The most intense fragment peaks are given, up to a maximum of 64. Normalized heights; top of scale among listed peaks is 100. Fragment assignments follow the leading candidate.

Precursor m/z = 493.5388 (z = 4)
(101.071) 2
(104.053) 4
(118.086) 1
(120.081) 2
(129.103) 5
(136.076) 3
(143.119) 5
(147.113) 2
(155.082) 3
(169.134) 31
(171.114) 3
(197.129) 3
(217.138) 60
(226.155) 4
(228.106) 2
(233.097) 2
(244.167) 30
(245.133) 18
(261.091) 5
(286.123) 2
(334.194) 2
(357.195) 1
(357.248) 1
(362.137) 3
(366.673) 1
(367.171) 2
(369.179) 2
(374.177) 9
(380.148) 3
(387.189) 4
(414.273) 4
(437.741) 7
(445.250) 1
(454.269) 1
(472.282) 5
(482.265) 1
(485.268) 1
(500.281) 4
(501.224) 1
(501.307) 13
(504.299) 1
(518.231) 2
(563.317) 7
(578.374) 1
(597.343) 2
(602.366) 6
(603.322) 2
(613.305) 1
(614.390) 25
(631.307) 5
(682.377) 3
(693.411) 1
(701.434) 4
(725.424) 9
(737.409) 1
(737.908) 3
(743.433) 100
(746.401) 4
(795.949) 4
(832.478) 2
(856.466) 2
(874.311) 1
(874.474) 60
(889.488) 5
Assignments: {"y1": 147.113, "y4": 578.374, "y5": 693.411, "y7++": 504.299, "y10++": 682.377, "y11++": 746.401, "y12++": 795.949, "y13+++": 563.317, "b2": 171.114, "y1-H2O": 129.103, "y11-H2O++": 737.409, "y11-NH3++": 737.908, "a2": 143.119, "imm. Q": 101.071, "imm. F": 120.081}
Best candidate: GLLPVQNELWKDKFRK
Certainty: strong, 90%
PTMs: none | Formula: C92H147N25O23 | Calculated mass: 1970.1102 Da | Backbone bonds with an ion: 9 of 15 | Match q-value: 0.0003 | Protein match: CobQ/CobB/MinD/ParA nucleotide binding domain protein (DEACI_4121, A0A8S0W5M2) | Organism: Acididesulfobacillus acetoxydans | Residues whose order the peaks leave open: G1-L2, N7-L9, W10-K11, K13-R15
Likely also present: IMELSGLPK/2 at m/z 494.28, with y2 244.167, b2 245.133, y3 357.248, b3 374.177, y4 414.273, y5 501.307, y6 614.390, y7 743.433, y8 874.474

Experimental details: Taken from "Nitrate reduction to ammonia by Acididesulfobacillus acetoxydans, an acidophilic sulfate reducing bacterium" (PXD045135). The analysed material came from Acididesulfobacillus acetoxydans. Cleavage enzyme: trypsin. Spectra were recorded on Orbitrap Exploris 480 using HCD fragmentation.